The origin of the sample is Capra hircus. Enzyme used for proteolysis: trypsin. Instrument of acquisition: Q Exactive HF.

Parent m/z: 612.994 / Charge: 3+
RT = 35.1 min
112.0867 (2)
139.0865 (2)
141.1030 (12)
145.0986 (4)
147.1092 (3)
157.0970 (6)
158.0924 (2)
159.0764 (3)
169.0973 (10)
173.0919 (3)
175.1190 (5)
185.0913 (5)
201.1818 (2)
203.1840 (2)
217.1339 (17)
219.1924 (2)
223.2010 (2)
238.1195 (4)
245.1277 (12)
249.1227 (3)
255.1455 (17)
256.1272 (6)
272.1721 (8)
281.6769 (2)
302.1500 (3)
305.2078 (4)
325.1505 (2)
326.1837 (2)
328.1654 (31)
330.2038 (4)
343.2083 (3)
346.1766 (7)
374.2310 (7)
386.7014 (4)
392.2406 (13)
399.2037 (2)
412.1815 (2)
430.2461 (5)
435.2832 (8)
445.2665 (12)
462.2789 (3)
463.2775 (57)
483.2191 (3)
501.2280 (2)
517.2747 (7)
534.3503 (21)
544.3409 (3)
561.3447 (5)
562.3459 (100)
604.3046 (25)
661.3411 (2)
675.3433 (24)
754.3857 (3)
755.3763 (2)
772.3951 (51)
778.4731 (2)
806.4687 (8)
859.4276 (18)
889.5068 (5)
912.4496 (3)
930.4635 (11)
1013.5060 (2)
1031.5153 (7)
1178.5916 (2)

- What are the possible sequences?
  [iTRAQ8plex]-SAVPFTASPASSSAPR
Estimated probability: 99%
Alternatives: none

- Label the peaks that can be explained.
  - b3+, 562.3459
- b2+, 463.2775
- y8+, 772.3951
- internal-PFT-H2O, 328.1654
- y6+, 604.3046
- y7+, 675.3433
- a3+, 534.3503
- y9+, 859.4276
- internal-PF-CO, 217.1339
- y2-NH3+, 255.1455
- b1+, 392.2406
- internal-PF, 245.1277
- b2-H2O+, 445.2665
- internal-PA-CO, 141.1030
- y10+, 930.4635
- internal-PA, 169.0973
- a2+, 435.2832
- y2+, 272.1721
- b5+, 806.4687
- internal-PFT, 346.1766
- y11+, 1031.5153
- y5+, 517.2747
- internal-ASP, 256.1272
- internal-SP-CO, 157.0970
- y4+, 430.2461
- b6-H2O+, 889.5068
- y1+, 175.1190
- internal-SP, 185.0913
- y8++, 386.7014
- internal-TA-CO, 145.0986
- internal-ASP-H2O, 238.1195
- b3-H2O+, 544.3409
- internal-TA, 173.0919
- y3+, 343.2083
- y8-H2O+, 754.3857
- internal-AS, 159.0764
- internal-FT, 249.1227
- y10-H2O+, 912.4496
- y8-NH3+, 755.3763
- y3-NH3+, 326.1837
- y12+, 1178.5916
- imm(R-NH3), 112.0867
- a5+, 778.4731
- y11-H2O+, 1013.5060
- y1-NH3+, 158.0924
- internal-PASSSA, 501.2280

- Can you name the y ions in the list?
  y1, y2, y3, y4, y5, y6, y7, y8, y9, y10, y11 and y12.

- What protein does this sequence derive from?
  PDZ and LIM domain protein 1 (A0A8C2XZU4), residues 123 to 138 (shared; other genes: 4).

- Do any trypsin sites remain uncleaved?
  No.

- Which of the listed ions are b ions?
  b1, b2, b3 and b5.